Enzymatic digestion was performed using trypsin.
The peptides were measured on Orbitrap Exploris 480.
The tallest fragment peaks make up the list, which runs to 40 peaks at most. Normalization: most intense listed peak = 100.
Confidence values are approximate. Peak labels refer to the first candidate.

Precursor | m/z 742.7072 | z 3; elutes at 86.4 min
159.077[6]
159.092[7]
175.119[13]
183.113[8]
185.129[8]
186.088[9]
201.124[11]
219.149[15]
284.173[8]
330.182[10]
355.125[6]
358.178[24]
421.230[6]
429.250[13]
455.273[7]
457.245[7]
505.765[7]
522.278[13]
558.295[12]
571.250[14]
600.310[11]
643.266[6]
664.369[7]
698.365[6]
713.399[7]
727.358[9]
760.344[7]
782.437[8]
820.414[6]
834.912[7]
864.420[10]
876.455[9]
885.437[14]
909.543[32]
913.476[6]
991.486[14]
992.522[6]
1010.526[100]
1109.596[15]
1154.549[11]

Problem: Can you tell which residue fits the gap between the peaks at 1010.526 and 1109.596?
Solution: Observed difference: 99.070. Matching residue: valine (V). Residue mass: 99.068.

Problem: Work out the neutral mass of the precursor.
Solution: Result 2225.100 Da; calc: (m/z − 1.00728) × 3.

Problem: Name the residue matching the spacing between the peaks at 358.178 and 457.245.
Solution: Observed 99.067, residue mass 99.068, matched to valine (V).

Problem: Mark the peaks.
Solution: 159.077 -> internal SA; 183.113 -> a(2); 201.124 -> internal VT; 284.173 -> y(2); 330.182 -> a(3); 358.178 -> b(3); 421.230 -> y(3); 429.250 -> a(4); 457.245 -> b(4); 505.765 -> y(8)++; 522.278 -> y(4); 558.295 -> b(5); 698.365 -> y(12)++; 727.358 -> internal PMFITH; 782.437 -> y(6); 834.912 -> y(15)++; 885.437 -> y(16)++; 913.476 -> y(7); 992.522 -> y(8)-H2O; 1010.526 -> y(8); 1109.596 -> y(9)

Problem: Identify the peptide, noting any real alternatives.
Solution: [Gln->pyro-Glu]-QVFVTSADGTQVPMFITHHK
Conf.: secure
Other contenders: none found

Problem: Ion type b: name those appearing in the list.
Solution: b3, b4 and b5.

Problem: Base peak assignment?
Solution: The peak at m/z 1010.526 is the ion y(8), which here means the last 8 residues (PMFITHHK), charge 1+.

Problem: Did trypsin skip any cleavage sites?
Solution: No missed cleavages.